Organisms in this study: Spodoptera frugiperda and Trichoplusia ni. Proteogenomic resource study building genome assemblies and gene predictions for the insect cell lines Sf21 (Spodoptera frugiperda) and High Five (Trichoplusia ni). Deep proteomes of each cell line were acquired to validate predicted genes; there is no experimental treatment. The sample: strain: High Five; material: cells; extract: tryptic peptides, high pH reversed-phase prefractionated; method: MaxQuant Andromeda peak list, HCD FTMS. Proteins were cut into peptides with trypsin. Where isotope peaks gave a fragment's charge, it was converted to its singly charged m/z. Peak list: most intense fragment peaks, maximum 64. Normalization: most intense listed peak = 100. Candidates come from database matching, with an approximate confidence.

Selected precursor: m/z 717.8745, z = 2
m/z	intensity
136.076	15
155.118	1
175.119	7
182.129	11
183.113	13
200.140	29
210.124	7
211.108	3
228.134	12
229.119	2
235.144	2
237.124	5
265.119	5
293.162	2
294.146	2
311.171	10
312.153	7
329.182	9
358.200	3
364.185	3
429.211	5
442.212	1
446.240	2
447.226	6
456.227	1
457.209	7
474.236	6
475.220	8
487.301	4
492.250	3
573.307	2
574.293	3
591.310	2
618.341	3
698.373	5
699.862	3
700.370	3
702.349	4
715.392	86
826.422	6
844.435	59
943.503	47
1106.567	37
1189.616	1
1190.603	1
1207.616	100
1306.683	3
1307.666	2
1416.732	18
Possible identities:
  QVTYVEPMGGVVR - firm, 99%
Theoretical neutral mass: 1433.7337 Da; Matched intensity: 87%; Bond coverage: 9 of 12; Protein match: WD repeat-containing protein 43 (LOC113505087, A0A7E5WTB8); Precursor neutral mass: 1433.734 Da
Explained peaks: 175.12 [y1]; 487.30 [y5]; 618.34 [y6]; 715.39 [y7]; 358.20 [y7^2]; 844.44 [y8]; 943.50 [y9]; 1106.57 [y10]; 1207.62 [y11]; 1306.68 [y12]; 228.13 [b2]; 329.18 [b3]; 492.25 [b4]; 591.31 [b5]; 698.37 [y7-NH3]; 826.42 [y8-H2O]; 210.12 [b2-H2O]; 211.11 [b2-NH3]; 311.17 [b3-H2O]; 312.15 [b3-NH3]; 474.24 [b4-H2O]; 475.22 [b4-NH3]; 573.31 [b5-H2O]; 574.29 [b5-NH3]; 702.35 [b6-H2O]; 200.14 [a2]; 229.12 [int(VE)]; 237.12 [int(TY-CO)]; 265.12 [int(TY)]; 364.19 [int(VTY)]; 442.21 [int(PMGGV)]; 457.21 [int(VEPM)]; 136.08 [imm Y]